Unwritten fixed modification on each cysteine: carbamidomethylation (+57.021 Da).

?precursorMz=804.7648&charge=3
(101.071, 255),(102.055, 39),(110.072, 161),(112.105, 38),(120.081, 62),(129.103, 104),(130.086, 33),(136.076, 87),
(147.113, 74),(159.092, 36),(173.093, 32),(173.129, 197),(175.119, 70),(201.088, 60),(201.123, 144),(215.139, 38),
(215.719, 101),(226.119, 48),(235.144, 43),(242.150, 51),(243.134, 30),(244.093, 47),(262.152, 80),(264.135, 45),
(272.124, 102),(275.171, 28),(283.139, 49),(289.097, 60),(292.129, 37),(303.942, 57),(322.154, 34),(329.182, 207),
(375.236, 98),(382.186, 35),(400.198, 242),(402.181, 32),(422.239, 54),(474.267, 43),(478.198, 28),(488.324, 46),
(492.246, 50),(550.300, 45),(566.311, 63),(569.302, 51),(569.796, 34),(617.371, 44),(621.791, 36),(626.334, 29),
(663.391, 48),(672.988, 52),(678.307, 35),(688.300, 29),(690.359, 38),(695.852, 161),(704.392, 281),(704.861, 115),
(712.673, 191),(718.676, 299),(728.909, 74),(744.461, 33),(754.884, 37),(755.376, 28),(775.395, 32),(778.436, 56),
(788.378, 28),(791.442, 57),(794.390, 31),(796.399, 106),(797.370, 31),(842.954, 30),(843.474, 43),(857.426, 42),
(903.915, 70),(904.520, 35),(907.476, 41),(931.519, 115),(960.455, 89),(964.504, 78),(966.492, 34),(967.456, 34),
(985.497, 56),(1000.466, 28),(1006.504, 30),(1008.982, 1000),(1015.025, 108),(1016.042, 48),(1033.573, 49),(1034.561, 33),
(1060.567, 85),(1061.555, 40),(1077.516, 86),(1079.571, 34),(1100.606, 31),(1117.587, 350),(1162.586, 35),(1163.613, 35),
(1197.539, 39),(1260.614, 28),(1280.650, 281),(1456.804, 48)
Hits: {"IKEHVSTVNELEELQLQFQK": "very likely"}
Mods: none; Elemental formula: C107H174N28O35; Calculated mass: 2411.2696 Da; Precursor mass error: +1.2 ppm; Matched intensity: 15%; Bonds covered: 9 of 19; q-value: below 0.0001; Source protein: GRIP and coiled-coil domain-containing protein 2 (Gcc2, Q8CHG3); Precursor neutral mass: 2411.273 Da
Ion assignments: y1 = 147.113 | y2 = 275.171 | y3 = 422.239 | y4 = 550.300 | y5 = 663.391 | y6 = 791.442 | y7 = 904.520 | y8 = 1033.573 | b10++ = 569.302 | b12++ = 690.359 | b13++ = 754.884 | y1-H2O = 129.103 | y1-NH3 = 130.086 | b18-H2O++ = 1060.567 | imm. Q = 101.071 | imm. E = 102.055 | imm. H = 110.072 | imm. F = 120.081

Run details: The biological source of the sample is Mus musculus. Experimental condition: genotype: wild type; health: healthy. Digestion protease: trypsin. Fragmentation: HCD; instrument: Q Exactive HF-X.